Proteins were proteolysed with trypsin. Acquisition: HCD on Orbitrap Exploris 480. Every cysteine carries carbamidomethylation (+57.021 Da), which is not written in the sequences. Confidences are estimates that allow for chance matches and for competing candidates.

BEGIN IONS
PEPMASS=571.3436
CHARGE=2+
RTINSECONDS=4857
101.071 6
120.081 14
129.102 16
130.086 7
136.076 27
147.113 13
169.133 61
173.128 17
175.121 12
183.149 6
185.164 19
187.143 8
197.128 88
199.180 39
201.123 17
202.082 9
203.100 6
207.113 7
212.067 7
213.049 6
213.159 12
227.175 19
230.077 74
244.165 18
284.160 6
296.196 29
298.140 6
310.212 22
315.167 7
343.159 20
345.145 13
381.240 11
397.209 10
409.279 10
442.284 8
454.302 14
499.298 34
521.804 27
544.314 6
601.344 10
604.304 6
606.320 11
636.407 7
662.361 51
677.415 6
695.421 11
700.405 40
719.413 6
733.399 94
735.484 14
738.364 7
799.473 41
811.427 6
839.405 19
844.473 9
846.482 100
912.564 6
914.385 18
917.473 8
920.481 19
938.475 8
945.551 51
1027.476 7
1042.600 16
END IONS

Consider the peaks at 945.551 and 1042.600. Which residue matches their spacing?
The peaks are 97.049 apart, matching proline (P) with residue mass 97.053.

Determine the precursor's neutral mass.
The calculation (m/z − 1.00728) × 2 returns 1140.673 Da.

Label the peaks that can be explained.
175.121 -> y1+; 499.298 -> y5+; 662.361 -> y6+; 733.399 -> y7+; 846.482 -> y8+; 945.551 -> y9+; 1042.600 -> y10+; 521.804 -> y10++; 197.128 -> b2+; 296.196 -> b3+; 409.279 -> b4+; 700.405 -> b7+; 169.133 -> a2+; 185.164 -> internal VI-CO; 213.159 -> internal VI; 310.212 -> internal PVI; 544.314 -> internal PVIAY; 136.076 -> Y immonium

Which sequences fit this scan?
VPVIAYGPGIR, fairly confident